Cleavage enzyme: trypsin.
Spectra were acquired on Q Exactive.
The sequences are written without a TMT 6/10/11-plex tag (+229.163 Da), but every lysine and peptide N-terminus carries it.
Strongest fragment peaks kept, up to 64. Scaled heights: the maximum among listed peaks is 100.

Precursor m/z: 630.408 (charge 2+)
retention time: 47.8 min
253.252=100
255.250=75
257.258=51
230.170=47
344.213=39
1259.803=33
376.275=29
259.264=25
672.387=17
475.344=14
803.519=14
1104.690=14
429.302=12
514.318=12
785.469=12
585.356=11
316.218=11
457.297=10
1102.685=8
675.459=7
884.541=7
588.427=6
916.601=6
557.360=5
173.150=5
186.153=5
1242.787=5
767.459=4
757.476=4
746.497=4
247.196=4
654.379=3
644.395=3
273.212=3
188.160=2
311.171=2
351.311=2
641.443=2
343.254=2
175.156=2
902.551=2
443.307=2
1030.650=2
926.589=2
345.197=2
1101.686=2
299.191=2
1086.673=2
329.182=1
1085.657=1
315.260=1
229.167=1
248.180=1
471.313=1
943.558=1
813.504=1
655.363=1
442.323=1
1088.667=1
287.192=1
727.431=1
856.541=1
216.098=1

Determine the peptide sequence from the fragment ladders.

Precursor record: m/z 630.408 | charge 2+ | neutral mass 1258.801 Da.

y series, read from the C-terminus, starting from water plus a proton (19.018):
y1 376.275: +357.257 = K(+229.16)
y2 475.344: +99.069 = V
y3 588.427: +113.083 = L/I
y4 675.459: +87.032 = S
y5 746.497: +71.038 = A
y6 803.519: +57.022 = G
y7 916.601: +113.082 = L/I
From the end of the y ladder to the whole peptide (MH+): 343.21 = N with the terminal +229.16

b series (read from the N-terminus; start 1.007, a proton):
b1 344.213: +343.206 = N with the terminal +229.16
b2 457.297: +113.084 = L/I
b3 514.318: +57.021 = G
b4 585.356: +71.038 = A
b5 672.387: +87.031 = S
b6 785.469: +113.082 = L/I
b7 884.541: +99.072 = V
MH+ - H2O - last b ion: 357.26 = K(+229.16)

Calculated mass 1258.801 Da; matched peptide NIGASLVK. These steps cannot tell L from I.

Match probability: 99%
Interpreted peaks: int(GAS) = 216.098; intact tag = 230.170; a1 = 316.218; int(IGAS) = 329.182; b1 = 344.213; y1 = 376.275; a2 = 429.302; b2 = 457.297; y2 = 475.344; b3 = 514.318; a4 = 557.360; b4 = 585.356; y3 = 588.427; a5 = 644.395; b5-H2O = 654.379; b5-NH3 = 655.363; b5 = 672.387; y4 = 675.459; y5 = 746.497; a6 = 757.476; b6-H2O = 767.459; b6 = 785.469; y6 = 803.519; a7 = 856.541; b7 = 884.541; y7 = 916.601; precursor = 1259.803